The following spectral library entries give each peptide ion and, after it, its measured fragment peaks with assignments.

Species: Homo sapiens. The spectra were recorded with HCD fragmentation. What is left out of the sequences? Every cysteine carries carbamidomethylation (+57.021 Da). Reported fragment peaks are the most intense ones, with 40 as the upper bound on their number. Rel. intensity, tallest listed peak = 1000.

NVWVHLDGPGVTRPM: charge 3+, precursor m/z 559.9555
120.08   182 / 127.09   206 / 129.10   298 / 130.09   59 / 136.08   208 / 141.10   259 /
147.11   78 / 159.09   200 "W immonium" / 166.06   63 / 166.09   58 / 169.10   264 / 172.12   142 /
186.12   1000 "a2" / 214.12   135 "b2" / 217.14   390 / 223.15   160 "internal HL-CO" / 227.10   59 / 237.13   165 "internal VH" /
241.13   89 / 247.11   147 "y2" / 251.15   198 "internal HL" / 258.16   112 / 260.20   62 / 274.10   68 /
366.18   86 "internal HLD" / 379.20   97 "y7(2+)" / 423.21   264 "internal WVH" / 486.29   203 / 504.26   281 "y4" / 581.29   63 "y11-H2O(2+)" /
590.30   284 "y11(2+)" / 603.33   115 "y5" / 660.35   322 "y6" / 724.37   59 "y13-NH3(2+)" / 757.40   138 "y7" / 814.42   502 "y8" /
873.48   103 / 929.45   354 "y9" / 1042.53   255 "y10" / 1179.59   97 "y11"
How sure: secure, 99%

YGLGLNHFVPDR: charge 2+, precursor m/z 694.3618
110.07   61 "H immonium" / 120.08   54 "F immonium" / 129.10   96 / 134.04   46 / 136.08   157 "Y immonium" / 137.30   52 /
147.11   64 / 175.12   918 "y1" / 211.11   85 / 219.11   77 / 221.09   135 "b2" / 228.14   151 "internal LN" /
291.86   62 / 303.15   63 / 314.10   82 / 327.17   81 / 346.19   72 / 387.20   1000 "y3" /
399.18   91 / 486.27   346 "y4" / 508.20   77 / 599.16   92 / 633.34   544 "y5" / 662.43   95 /
770.40   382 "y6" / 794.47   113 / 884.45   368 "y7" / 997.52   101 "y8" / 1002.52   103 / 1054.54   276 "y9" /
1067.30   92 / 1099.26   96 / 1175.97   90
How sure: secure, 99%

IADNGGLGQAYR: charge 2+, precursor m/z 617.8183
136.08   109 "Y immonium" / 157.14   483 "a2" / 175.12   205 "y1" / 183.11   96 / 185.13   363 "b2" / 200.14   526 /
228.14   183 "internal GGL" / 273.03   107 / 274.19   191 / 284.01   128 / 300.16   149 "b3" / 315.04   362 /
327.10   86 / 338.19   142 "y2" / 357.18   81 / 409.22   213 "y3" / 440.18   79 / 450.73   120 /
454.20   113 "b5-NH3" / 471.99   131 / 497.00   210 / 511.22   138 "b6-NH3" / 537.28   142 "y4" / 594.30   1000 "y5" /
707.39   261 "y6" / 747.37   191 / 764.41   389 "y7" / 821.43   696 "y8" / 878.41   208 / 900.46   116 /
901.45   88 / 918.45   85 "y9-NH3" / 935.48   518 "y9" / 989.45   78 / 1007.46   538 / 1033.48   235 "y10-NH3" /
1050.51   976 "y10" / 1104.52   172 "y11-NH3" / 1121.54   450 "y11" / 1132.51   75
How sure: secure, 99%

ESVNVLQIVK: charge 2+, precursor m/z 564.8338
102.06   381 "a1" / 110.07   452 / 120.08   721 / 129.10   983 "y1-H2O" / 130.09   541 "y1-NH3" / 136.08   342 /
143.12   362 / 147.11   1000 "y1" / 155.08   263 / 159.09   203 / 159.11   254 / 171.08   285 /
171.11   386 / 175.12   692 / 181.06   197 / 185.16   224 / 186.12   301 "internal VN-CO" / 189.09   275 "a2" /
199.07   595 "b2-H2O" / 207.11   212 / 214.12   742 "internal VN" / 217.08   348 "b2" / 242.15   596 "internal LQ" / 246.18   446 "y2" /
252.13   271 / 280.13   209 / 298.14   322 "b3-H2O" / 341.22   272 "internal VLQ" / 355.23   330 "internal LQI" / 359.26   359 "y3" /
367.16   221 / 412.18   276 "b4-H2O" / 436.27   268 / 440.26   287 / 487.32   370 "y4" / 511.25   377 "b5-H2O" /
600.41   971 "y5" / 699.47   383 "y6" / 813.52   634 "y7" / 1043.52   381
How sure: secure, 99%